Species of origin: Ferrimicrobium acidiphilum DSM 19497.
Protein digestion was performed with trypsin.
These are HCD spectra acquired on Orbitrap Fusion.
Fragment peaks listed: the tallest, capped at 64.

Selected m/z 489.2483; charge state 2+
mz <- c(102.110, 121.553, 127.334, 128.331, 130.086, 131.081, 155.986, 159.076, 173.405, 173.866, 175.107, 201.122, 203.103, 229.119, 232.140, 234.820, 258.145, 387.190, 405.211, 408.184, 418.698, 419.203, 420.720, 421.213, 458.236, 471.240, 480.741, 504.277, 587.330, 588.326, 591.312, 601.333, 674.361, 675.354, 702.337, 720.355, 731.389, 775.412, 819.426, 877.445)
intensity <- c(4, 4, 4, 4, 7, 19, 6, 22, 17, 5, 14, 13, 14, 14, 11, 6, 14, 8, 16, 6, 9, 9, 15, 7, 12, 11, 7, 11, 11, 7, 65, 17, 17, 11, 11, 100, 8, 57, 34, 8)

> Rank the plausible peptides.
SAVESVTER
How sure: 99%

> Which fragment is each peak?
| m/z | ion |
|---|---|
| 131.081 | a2 |
| 159.076 | b2 |
| 229.119 | int. VE |
| 258.145 | b3 |
| 387.190 | b4 |
| 405.211 | y3 |
| 480.741 | precursor-NH3++ |
| 504.277 | y4 |
| 591.312 | y5 |
| 702.337 | y6-H2O |
| 720.355 | y6 |
| 819.426 | y7 |

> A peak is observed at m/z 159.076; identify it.
m/z 159.076: b2, the first 2 residues (SA), charge 1+.

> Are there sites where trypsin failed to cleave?
None were missed.